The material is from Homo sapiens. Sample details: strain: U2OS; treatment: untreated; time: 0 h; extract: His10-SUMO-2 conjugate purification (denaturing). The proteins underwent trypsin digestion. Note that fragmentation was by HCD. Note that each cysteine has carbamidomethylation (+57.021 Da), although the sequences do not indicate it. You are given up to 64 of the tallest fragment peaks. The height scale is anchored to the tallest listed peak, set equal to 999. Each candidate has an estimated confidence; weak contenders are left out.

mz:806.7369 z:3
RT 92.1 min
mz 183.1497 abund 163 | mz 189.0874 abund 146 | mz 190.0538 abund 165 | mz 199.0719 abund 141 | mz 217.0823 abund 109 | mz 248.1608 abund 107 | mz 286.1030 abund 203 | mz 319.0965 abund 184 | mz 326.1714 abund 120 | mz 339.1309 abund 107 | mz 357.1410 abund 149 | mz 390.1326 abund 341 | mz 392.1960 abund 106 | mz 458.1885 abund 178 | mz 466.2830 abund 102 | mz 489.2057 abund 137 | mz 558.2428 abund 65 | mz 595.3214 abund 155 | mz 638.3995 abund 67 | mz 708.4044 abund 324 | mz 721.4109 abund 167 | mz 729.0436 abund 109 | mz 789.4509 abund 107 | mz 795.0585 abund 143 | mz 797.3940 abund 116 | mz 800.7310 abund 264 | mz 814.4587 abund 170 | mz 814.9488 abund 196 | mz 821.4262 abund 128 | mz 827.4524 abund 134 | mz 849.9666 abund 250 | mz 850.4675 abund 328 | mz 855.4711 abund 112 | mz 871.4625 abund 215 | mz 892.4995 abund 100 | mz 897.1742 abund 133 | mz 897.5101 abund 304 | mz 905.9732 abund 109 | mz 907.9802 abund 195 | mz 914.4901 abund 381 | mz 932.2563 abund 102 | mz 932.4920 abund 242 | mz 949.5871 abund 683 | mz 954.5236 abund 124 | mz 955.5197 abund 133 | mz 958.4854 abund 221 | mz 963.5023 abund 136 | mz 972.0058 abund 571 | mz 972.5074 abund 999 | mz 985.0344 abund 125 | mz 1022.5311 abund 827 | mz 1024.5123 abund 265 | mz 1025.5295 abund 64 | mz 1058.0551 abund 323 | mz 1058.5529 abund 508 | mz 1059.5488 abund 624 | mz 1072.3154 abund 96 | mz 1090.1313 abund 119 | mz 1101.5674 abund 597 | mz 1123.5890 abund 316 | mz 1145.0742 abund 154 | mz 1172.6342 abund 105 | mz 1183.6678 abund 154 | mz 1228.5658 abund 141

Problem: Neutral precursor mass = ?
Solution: Evaluating 3 × (m/z − 1.00728) gives 2417.189 Da.

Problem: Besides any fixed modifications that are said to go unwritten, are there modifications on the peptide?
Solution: No.

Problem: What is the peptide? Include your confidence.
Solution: ESSATDEAWRLLSTYLERYK
P(correct): 99%

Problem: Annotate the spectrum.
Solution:
- 189.0874: a(2)
- 199.0719: b(2)-H2O
- 217.0823: b(2)
- 286.1030: b(3)-H2O
- 357.1410: b(4)-H2O
- 458.1885: b(5)-H2O
- 466.2830: y(3)
- 558.2428: b(10)-H2O 2+
- 595.3214: y(4)
- 708.4044: y(5)
- 721.4109: y(11) 2+
- 800.7310: precursor-H2O 3+
- 814.4587: y(12) 2+
- 849.9666: y(13) 2+
- 850.4675: y(13) 2+ M+1
- 871.4625: y(6)
- 905.9732: y(14)-NH3 2+
- 914.4901: y(14) 2+
- 963.5023: y(15)-NH3 2+
- 972.0058: y(15) 2+
- 972.5074: y(7)
- 1022.5311: y(16) 2+
- 1058.0551: y(17) 2+
- 1058.5529: y(17) 2+ M+1
- 1059.5488: y(8)
- 1101.5674: y(18) 2+
- 1145.0742: y(19) 2+
- 1172.6342: y(9)
- 1228.5658: b(11)-H2O

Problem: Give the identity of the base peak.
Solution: What appears at m/z 972.5074 is y(7), namely the last 7 residues (TYLERYK), charge 1+.

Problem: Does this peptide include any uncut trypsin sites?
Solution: n = 2; after R10 and R18.

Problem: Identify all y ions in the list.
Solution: y3, y4, y5, y6, y7, y8, y9, y11, y12, y13, y14, y15, y16, y17, y18 and y19.